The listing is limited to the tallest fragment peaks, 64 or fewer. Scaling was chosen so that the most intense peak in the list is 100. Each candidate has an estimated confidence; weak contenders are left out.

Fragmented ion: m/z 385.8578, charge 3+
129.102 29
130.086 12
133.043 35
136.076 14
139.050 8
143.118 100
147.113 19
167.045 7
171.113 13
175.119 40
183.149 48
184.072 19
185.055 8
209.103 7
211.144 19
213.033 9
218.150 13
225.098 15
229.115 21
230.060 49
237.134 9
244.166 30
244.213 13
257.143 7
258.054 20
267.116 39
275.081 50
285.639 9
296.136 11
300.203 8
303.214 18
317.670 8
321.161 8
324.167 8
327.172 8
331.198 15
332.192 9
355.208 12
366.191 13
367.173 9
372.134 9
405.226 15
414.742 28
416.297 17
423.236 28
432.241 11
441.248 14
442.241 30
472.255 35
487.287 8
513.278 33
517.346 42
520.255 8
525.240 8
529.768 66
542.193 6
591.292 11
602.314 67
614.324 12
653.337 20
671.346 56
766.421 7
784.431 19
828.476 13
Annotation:
129.10 → y1-H2O+
130.09 → y1-NH3+
133.04 → a1+
147.11 → y1+
218.15 → y2+
257.14 → y5++
258.05 → b2-NH3+
275.08 → b2+
296.14 → int ASH
327.17 → y7-H2O++
355.21 → y3+
367.17 → int ASHA
372.13 → b3+
432.24 → y9-H2O++
441.25 → y9++
442.24 → y4+
513.28 → y5+
614.32 → y6+
653.34 → y7-H2O+
671.35 → y7+
766.42 → y8-H2O+
784.43 → y8+
Proposed peptides:
* C(cam)NPLGTASHAK (firm)
Modifications: carbamidomethylation on C1 | Chemical formula: C47H78N16O16S | Monoisotopic mass: 1154.5502 Da | Precursor error: +1.1 ppm | Intensity explained: 32% | Backbone bonds with an ion: 9 of 10 | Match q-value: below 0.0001 | Neutral mass: 1154.552 Da | Order not fixed by the main ion series: C1-N2

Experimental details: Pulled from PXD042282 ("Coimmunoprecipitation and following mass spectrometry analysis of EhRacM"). Taxonomy: Entamoeba histolytica HM-1:IMSS. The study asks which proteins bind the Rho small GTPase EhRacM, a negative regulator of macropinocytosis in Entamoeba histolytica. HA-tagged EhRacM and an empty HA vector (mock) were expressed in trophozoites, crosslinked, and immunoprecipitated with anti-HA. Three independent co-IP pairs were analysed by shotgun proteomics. The sample: strain: HM-1:IMSS; material: trophozoites; genotype: empty vector (pEhEx-HA mock); treatment: DSP crosslinking; medium: BIS medium; extract: anti-HA co-immunoprecipitation eluate. The sample was digested using trypsin. Mass spectrometer used: Orbitrap Fusion Lumos.